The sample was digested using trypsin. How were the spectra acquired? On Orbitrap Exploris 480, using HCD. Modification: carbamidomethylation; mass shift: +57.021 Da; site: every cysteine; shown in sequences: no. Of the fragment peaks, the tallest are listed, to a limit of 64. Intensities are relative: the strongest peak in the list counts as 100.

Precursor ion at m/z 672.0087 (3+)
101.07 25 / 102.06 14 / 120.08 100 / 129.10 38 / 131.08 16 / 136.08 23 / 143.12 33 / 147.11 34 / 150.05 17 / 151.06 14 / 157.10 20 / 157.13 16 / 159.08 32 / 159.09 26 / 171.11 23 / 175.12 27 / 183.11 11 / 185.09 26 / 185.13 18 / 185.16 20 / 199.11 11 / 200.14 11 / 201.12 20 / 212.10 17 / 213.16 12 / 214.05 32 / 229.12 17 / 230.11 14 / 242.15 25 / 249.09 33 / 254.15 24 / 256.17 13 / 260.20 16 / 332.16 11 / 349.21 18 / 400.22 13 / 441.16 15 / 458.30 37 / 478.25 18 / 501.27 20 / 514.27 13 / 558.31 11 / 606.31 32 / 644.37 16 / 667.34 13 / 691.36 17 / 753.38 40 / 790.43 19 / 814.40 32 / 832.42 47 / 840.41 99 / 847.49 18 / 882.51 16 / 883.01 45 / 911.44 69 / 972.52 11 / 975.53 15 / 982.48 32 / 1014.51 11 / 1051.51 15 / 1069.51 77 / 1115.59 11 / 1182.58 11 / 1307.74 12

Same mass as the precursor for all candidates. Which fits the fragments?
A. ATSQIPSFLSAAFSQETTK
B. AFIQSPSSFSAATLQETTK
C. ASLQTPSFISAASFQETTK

ASLQTPSFISAASFQETTK, listed as C.

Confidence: confident, 99%
Peak assignments:
* 120.08 = F immonium
* 840.41 = y(7)
* 1069.51 = y(10)
* 911.44 = y(8)
* 832.42 = b(8)
* 753.38 = y(6)
* 129.10 = y(1)-H2O
* 147.11 = y(1)
* 159.08 = b(2)
* 606.31 = y(5)
* 982.48 = y(9)
* 814.40 = b(8)-H2O
* 185.09 = int. PS
* 242.15 = int. LQ
* 101.07 = Q immonium
* 254.15 = b(3)-H2O
* 171.11 = int. TP-CO
* 501.27 = b(5)
* 157.10 = int. PS-CO
* 201.12 = int. SL
* 478.25 = y(4)
* 349.21 = y(3)
* 212.10 = int. QT-H2O
* 131.08 = a(2)
* 1051.51 = y(10)-H2O
* 102.06 = E immonium
* 230.11 = int. QT
* 667.34 = b(7)-H2O
* 400.22 = b(4)
* 332.16 = int. PSF
* 1014.51 = b(10)-H2O
* 183.11 = int. SL-H2O
* 1182.58 = y(11)
* 199.11 = int. TP